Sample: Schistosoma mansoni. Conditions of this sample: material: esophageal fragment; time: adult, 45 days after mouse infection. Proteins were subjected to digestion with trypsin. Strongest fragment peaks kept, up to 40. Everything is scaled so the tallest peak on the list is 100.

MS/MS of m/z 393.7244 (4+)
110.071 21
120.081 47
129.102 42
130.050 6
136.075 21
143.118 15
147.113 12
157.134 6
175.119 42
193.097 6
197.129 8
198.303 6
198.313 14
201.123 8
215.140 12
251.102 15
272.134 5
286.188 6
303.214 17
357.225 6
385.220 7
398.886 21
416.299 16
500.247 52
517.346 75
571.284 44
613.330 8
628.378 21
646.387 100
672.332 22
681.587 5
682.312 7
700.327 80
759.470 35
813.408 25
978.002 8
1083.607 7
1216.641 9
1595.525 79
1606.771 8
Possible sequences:
1. LDRIDAEIETLKR (0.99)
Elemental formula: C67H118N20O23 | Precursor mass error: +0.4 ppm | Observed mass: 1570.868 Da | Residues the ladder does not order: L1-R3, I4-D5, A6-E7
Matched peaks: 175.119 (y1), 303.214 (y2), 416.299 (y3), 517.346 (y4), 646.387 (y5), 759.470 (y6), 385.220 (b3), 613.330 (b5), 813.408 (b7), 286.188 (y2-NH3), 628.378 (y5-H2O), 201.123 (a2), 357.225 (a3), 500.247 (internal-DRID)